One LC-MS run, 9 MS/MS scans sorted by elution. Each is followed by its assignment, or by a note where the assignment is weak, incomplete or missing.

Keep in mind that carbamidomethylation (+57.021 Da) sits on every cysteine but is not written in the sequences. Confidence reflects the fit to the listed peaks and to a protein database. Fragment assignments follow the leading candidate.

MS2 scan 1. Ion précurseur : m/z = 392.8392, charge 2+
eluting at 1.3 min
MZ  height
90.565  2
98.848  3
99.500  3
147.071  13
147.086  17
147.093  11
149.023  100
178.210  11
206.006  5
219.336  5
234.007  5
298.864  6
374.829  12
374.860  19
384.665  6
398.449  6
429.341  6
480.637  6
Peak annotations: -
Putative IDs: no confident match

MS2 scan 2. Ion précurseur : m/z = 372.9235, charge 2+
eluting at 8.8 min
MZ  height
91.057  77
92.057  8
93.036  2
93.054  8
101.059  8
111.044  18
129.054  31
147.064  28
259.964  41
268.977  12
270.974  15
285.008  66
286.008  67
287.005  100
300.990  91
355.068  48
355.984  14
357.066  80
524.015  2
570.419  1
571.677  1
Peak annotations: -
Putative IDs: not identified

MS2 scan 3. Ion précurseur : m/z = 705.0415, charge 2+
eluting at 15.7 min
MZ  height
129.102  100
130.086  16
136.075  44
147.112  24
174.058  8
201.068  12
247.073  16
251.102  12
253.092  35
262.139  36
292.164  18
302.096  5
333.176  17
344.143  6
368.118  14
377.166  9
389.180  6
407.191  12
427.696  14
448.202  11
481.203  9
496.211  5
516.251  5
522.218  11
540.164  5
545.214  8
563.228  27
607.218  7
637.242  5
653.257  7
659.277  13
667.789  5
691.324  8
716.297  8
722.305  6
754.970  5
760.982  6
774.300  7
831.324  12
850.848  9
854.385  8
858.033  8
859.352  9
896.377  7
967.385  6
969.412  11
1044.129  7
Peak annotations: -
Putative IDs: no reliable match

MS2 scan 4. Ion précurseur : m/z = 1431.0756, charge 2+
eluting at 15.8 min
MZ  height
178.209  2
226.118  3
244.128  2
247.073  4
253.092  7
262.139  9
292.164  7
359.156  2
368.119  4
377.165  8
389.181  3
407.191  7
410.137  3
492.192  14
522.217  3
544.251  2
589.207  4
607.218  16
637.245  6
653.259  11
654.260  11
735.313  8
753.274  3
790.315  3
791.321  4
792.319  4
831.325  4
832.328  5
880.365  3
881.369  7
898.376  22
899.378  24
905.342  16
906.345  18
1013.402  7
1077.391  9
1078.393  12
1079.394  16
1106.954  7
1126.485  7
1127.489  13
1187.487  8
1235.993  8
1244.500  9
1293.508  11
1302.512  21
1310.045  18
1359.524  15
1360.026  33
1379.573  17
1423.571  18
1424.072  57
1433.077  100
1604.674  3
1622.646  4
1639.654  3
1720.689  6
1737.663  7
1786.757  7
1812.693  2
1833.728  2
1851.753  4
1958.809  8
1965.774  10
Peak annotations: -
Putative IDs: no reliable match

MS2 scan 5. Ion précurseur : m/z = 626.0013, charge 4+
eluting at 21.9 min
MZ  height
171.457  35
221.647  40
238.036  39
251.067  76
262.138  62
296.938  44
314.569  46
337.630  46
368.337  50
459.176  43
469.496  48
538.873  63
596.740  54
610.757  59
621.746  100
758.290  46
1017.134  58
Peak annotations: -
Putative IDs: none found

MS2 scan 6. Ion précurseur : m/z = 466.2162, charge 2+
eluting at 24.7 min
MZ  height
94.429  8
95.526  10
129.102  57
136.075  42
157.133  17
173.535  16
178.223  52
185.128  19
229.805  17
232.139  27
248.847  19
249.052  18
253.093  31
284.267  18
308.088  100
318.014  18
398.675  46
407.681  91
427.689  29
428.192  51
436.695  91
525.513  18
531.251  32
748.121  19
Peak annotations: -
Putative IDs: no reliable match

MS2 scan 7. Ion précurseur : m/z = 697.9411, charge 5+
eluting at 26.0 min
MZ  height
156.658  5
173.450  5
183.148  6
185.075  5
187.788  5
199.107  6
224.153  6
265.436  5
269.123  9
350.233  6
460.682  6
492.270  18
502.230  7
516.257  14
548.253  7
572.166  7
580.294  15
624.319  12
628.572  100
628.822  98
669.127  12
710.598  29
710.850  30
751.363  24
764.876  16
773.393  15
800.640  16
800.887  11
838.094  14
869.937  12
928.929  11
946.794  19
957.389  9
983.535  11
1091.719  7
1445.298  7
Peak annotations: -
Putative IDs: none found

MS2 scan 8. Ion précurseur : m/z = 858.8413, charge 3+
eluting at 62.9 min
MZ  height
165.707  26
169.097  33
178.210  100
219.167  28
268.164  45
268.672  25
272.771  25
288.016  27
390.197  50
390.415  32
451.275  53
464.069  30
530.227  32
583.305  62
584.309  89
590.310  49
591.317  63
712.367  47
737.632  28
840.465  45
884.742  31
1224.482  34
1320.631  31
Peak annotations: -
Putative IDs: no peptide assigned

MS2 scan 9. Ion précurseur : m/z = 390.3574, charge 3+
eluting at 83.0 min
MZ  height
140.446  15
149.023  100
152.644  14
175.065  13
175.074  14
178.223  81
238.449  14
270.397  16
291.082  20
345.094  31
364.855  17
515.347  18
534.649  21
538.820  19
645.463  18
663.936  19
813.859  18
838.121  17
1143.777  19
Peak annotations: -
Putative IDs: no reliable match

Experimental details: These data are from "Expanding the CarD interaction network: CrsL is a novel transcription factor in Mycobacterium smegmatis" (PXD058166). Organism of origin: Mycolicibacterium smegmatis. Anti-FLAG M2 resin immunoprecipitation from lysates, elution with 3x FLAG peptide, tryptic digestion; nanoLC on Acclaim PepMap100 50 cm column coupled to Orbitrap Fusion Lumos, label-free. Sample conditions: material: cells; genotype: ApeB-FLAG; treatment: anhydrotetracycline induction; dose: 10 ng/mL anhydrotetracycline; time: exponential phase (6 h); medium: Middlebrook 7H9 with 0.2% glycerol and 0.05% Tween 80; extract: anti-FLAG immunoprecipitation eluate. Protein cleavage by trypsin. The peptide ions were fragmented by HCD; the mass spectrometer was Orbitrap Fusion Lumos.